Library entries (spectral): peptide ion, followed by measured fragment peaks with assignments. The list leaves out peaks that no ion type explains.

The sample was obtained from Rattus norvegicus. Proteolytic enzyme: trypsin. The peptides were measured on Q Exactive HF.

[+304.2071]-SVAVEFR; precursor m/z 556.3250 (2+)
120.0807, 25 <imm(F)>
158.0924, 16 <y1-NH3>
175.1189, 54 <y1>
305.1609, 23 <y2-NH3>
305.2142, 12 <tag ion>
322.1874, 137 <y2>
392.2467, 25 <b1>
491.3147, 15 <b2>
562.3519, 52 <b3>
661.4203, 54 <b4>
720.4038, 13 <y6>
762.4683, 10 <a5>
790.4628, 132 <b5>
937.5259, 10 <b6>
1111.6423, 999 <precursor>
Conf.: confident, 99%